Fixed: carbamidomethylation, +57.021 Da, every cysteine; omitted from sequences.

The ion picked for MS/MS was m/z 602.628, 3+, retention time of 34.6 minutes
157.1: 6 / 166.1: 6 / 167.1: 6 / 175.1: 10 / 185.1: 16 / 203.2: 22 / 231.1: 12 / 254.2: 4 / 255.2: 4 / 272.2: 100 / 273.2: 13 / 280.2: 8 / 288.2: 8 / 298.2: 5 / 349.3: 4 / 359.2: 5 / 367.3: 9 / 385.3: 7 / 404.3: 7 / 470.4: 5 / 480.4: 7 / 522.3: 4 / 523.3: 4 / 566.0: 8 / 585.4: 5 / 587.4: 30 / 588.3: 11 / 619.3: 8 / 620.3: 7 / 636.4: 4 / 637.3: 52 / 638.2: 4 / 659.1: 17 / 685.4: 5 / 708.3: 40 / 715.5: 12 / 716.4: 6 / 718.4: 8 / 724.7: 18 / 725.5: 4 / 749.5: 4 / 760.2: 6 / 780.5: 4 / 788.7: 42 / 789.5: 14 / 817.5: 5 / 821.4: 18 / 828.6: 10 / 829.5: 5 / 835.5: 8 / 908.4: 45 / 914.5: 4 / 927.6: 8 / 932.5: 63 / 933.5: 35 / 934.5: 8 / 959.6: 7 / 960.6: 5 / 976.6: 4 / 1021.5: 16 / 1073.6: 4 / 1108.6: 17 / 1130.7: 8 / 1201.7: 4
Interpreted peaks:
y1-18	157.1
y1	175.1
a2	203.2
b2	231.1
b3	288.2
b8^2	367.3
y8^2	480.4
y10^2	566.0
y5	587.4
y5+i	588.3
y12^2 or b13^2	659.1
y6	715.5
y6+i	716.4
y13^2 or b14^2	724.7
y14^2	760.2
y15^2	788.7
y7	828.6
y7+i	829.5
y8	959.6
y8+i	960.6
y9	1073.6
y10	1130.7
y11	1201.7
Peptide: TEGAMDAGNMLKPMLAR
ID confidence: almost certain, 99%
Next best: -
Molecular formula: C74H128N22O24S3
Monoisotopic mass: 1804.8634 Da
Matched intensity: 31%
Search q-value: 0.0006
Precursor neutral mass: 1804.862 Da
Residues whose order the peaks leave open: T1-E2, A4-D6, P13-A16

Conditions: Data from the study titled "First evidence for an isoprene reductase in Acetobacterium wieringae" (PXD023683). Pooled cell aggregates bead-beaten, 30 kDa filter washed, FASP with DTT/iodoacetamide and trypsin; nanoLC C18 30 min gradient, Orbitrap Fusion Lumos positive ESI data-dependent acquisition, label-free. Protease for the digest: trypsin. Which instrument and fragmentation? Orbitrap Fusion Lumos and HCD. Fragment m/z values are accurate only to about 0.5.